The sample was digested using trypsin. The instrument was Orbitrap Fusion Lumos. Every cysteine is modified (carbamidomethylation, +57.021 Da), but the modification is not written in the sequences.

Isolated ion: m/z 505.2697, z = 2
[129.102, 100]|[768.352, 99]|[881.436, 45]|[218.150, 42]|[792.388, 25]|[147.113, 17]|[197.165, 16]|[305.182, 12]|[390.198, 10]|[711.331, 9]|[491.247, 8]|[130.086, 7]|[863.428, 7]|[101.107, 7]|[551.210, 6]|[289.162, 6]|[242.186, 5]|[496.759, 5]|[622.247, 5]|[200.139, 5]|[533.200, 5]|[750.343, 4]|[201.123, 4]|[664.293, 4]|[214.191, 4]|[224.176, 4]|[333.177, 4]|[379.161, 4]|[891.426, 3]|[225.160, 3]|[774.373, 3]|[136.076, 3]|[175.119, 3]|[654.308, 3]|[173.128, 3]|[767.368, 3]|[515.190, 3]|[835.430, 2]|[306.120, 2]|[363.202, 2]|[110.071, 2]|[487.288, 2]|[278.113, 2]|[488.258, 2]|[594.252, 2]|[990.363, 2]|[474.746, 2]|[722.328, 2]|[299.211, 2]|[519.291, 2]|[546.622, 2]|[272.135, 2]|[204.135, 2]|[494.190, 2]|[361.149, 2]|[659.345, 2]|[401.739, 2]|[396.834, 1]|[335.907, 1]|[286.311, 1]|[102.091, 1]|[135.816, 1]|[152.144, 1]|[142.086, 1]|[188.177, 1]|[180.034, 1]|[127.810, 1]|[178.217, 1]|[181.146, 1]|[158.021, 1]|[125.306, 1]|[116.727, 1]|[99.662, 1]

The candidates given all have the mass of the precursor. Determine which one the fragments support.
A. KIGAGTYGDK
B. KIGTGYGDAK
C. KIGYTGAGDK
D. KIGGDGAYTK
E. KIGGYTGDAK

Candidate E: KIGGYTGDAK.

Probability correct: 0.99
Fragment assignments: 101.107 [a1], 129.102 [y1-H2O], 130.086 [y1-NH3], 136.076 [imm. Y], 147.113 [y1], 200.139 [y2-H2O], 201.123 [y2-NH3], 214.191 [a2], 218.150 [y2], 224.176 [b2-H2O], 225.160 [b2-NH3], 242.186 [b2], 278.113 [internal-GGY], 299.211 [b3], 333.177 [y3], 379.161 [internal-GGYT], 390.198 [y4], 491.247 [y5], 496.759 [precursor-NH3^2+], 519.291 [b5], 654.308 [y6], 659.345 [b7-H2O], 711.331 [y7], 750.343 [y8-H2O], 768.352 [y8], 774.373 [b8-H2O], 792.388 [b8], 835.430 [a9], 863.428 [b9], 881.436 [y9]